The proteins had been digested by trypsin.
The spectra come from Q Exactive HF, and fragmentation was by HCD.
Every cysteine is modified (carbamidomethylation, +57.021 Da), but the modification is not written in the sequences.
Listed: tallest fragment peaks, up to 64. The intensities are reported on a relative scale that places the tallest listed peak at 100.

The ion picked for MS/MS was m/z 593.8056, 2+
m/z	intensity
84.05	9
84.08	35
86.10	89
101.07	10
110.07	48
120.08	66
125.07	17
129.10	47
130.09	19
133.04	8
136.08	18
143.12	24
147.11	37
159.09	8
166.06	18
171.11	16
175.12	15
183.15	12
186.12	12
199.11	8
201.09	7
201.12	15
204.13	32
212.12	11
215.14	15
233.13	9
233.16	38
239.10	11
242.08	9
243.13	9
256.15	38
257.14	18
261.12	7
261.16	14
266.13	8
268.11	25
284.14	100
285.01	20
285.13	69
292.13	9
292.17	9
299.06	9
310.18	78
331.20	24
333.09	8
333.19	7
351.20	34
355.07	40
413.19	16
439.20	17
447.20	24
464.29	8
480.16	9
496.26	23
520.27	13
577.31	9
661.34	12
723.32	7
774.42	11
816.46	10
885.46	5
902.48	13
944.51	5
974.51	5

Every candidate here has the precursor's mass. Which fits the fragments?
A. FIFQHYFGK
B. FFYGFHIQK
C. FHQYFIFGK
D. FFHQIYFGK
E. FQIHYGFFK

FHQYFIFGK (C).

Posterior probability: 99%
Fragment ions: 84.05: immonium Q-NH3, 84.08: immonium K-NH3, 86.10: immonium L/I, 101.07: immonium Q, 110.07: immonium H, 120.08: immonium F, 129.10: y1-H2O, 130.09: y1-NH3, 136.08: immonium Y, 147.11: y1, 186.12: y2-H2O, 204.13: y2, 257.14: a2, 285.13: b2, 333.19: y3-H2O, 351.20: y3, 413.19: b3, 439.20: QYF internal, 464.29: y4, 520.27: y8(2+), 723.32: b5, 774.42: y6, 885.46: y7-NH3, 902.48: y7